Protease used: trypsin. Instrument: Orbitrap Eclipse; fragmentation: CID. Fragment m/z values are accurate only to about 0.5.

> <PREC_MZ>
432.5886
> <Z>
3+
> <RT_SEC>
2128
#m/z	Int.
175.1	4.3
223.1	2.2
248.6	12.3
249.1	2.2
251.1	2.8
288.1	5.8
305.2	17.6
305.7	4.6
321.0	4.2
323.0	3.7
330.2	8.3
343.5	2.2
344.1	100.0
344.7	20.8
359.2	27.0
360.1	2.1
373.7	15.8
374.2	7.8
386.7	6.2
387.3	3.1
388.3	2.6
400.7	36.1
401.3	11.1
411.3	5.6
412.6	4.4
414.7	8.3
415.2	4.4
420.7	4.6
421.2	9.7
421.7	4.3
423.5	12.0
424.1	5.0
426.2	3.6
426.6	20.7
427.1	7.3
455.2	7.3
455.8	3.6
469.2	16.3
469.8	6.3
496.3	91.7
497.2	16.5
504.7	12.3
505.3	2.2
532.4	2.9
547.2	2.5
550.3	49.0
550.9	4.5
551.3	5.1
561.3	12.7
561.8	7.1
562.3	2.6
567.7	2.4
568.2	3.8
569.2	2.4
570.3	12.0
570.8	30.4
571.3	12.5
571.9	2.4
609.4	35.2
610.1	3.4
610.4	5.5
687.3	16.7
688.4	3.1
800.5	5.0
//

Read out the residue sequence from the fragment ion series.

Taking the precursor at m/z 432.5886 with its charge of 3+, we get a neutral mass of 1294.744 Da.

y series, read from the C-terminus, beginning at water plus a proton (19.018):
y1 175.1: +156.1 = R
y2 288.1: +113.0 = L/I
y3 359.2: +71.1 = A
y4 496.3: +137.1 = H
y5 609.4: +113.1 = L/I
Beyond the last y ion, up to the whole peptide (MH+): 686.4 = a gap (residues unknown)

From the N-terminus, the b series, with one proton (1.007) as its origin:
b? 550.3: +549.3 = possibly M + N, after taking off the terminal +304.21 (order not shown)
b? 687.3: +137.0 = H

From these steps alone: [549.3 Da]HLHALR. Each L may be isoleucine.

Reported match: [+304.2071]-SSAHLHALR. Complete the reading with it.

[+304.2071]-SSA accounts for the 549.3 gap (calc. 549.308).
The whole peptide comes to 1294.743 Da, against 1294.744 measured.

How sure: 0.99
What each peak is: y1 (175.1), y4²⁺ (248.6), y2 (288.1), y5²⁺ (305.2), b4²⁺ (344.1), y3 (359.2), y3 iso1 (360.1), y6²⁺ (373.7), b5²⁺ (400.7), precursor-H2O³⁺ (426.6), b6²⁺ (469.2), y4 (496.3), y4 iso1 (497.2), b7²⁺ (504.7), b3 (550.3), b8²⁺ (561.3), y5 (609.4), b4 (687.3), b4 iso1 (688.4)